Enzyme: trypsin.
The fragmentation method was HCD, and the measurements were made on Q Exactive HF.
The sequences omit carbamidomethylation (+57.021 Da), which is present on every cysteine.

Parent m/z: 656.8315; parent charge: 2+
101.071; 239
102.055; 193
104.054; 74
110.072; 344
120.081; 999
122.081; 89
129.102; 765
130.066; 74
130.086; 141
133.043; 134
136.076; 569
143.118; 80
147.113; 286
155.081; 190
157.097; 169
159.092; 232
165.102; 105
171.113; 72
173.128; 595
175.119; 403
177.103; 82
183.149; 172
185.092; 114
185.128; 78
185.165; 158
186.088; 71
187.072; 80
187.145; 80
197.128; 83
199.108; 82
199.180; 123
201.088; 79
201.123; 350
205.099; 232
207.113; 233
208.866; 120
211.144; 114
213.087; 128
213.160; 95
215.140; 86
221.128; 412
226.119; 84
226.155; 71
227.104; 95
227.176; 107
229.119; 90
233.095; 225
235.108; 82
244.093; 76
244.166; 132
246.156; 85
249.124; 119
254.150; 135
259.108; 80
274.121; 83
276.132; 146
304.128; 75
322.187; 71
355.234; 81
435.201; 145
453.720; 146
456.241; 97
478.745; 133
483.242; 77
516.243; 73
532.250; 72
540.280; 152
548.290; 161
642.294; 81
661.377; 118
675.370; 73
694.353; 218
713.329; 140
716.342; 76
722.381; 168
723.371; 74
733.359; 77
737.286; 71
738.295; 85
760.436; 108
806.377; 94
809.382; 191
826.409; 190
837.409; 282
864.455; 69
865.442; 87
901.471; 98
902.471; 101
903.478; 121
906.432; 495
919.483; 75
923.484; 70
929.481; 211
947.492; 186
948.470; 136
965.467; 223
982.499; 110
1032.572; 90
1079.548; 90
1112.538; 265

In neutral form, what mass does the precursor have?
M = (m/z − 1.00728) × 2 = 1311.648 Da.

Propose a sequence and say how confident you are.
TVFQDTEGIFR
ID confidence: 99%

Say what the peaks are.
101.071: immonium Q
102.055: immonium E
120.081: immonium F
173.128: a2+
175.119: y1+
201.123: b2+
322.187: y2+
483.242: y8++
722.381: y6+
837.409: y7+
965.467: y8+
1112.538: y9+
Likely also present: QGYRVELTIPDYNLER, charge 3, m/z 656.01; its peaks: b2+ 186.088, y5+ 694.353, b6+ 733.359, y6+ 809.382, y7+ 906.432, b8+ 947.492